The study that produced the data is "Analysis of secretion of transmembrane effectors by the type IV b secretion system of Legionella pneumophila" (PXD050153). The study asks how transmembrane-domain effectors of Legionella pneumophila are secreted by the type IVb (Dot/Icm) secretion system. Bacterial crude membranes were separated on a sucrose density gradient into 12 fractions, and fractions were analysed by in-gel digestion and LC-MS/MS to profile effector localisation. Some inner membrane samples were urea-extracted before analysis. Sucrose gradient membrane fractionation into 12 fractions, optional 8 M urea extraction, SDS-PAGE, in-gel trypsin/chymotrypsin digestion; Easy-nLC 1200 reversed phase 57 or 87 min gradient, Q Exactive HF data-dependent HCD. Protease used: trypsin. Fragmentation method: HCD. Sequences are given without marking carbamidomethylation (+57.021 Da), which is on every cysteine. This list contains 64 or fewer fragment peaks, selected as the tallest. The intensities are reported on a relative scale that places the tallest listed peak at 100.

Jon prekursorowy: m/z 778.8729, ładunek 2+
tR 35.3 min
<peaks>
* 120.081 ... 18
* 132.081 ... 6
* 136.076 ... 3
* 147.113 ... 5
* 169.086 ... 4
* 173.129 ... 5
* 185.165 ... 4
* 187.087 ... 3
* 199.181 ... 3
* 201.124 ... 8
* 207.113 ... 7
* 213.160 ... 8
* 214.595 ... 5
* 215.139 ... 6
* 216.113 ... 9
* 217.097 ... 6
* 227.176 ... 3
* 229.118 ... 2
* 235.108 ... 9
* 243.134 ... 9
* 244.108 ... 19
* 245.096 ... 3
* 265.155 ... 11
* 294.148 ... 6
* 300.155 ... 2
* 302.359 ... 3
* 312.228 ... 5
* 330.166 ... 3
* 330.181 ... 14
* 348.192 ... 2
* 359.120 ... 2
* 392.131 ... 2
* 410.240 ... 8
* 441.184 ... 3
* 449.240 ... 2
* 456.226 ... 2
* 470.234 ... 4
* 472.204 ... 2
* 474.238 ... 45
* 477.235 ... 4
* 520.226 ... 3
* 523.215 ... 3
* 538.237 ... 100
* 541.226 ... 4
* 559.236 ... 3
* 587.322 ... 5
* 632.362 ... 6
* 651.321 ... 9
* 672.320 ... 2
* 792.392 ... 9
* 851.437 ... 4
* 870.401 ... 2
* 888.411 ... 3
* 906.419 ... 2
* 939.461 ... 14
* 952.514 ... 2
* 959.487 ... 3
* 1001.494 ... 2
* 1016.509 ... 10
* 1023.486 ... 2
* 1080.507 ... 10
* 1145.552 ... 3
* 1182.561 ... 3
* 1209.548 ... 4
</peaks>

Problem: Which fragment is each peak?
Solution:
- y1 +K, 147.113
- y2 +M(+15.99), 294.148
- y3 +M(+15.99), 441.184
- y4 +P, 538.237
- y5 +I, 651.321
- y7 +SL, 851.437
- y9 +GD, 1023.486
- y10 +G, 1080.507
- y11 +E, 1209.548
- b2 +FS, 235.108
- b3 +L, 348.192
- b4 +E, 477.235
- b9, 906.419
- y4-CH4SO, 474.238
- y4-H2O, 520.226
- y5-CH4SO, 587.322
- y9-CH4SO, 959.487
- y10-CH4SO, 1016.509
- y11-CH4SO, 1145.552
- b2-H2O, 217.097
- b3-H2O, 330.181
- b9-H2O, 888.411
- b10-H2O, 1001.494
- a2, 207.113
- a4, 449.240
- internal SL-CO, 173.129
- internal LI-CO, 199.181
- internal SL, 201.124
- internal LE-CO, 215.139
- internal LI, 227.176
- internal LE, 243.134
- internal PM(+15.99), 245.096
- internal LEG, 300.155
- internal SLE, 330.166
- internal EGGD, 359.120
- internal PM(+15.99)M(+15.99), 392.131
- imm F, 120.081

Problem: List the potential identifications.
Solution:
1. FSLEGGDSLIPM(+15.99)M(+15.99)K [very strong]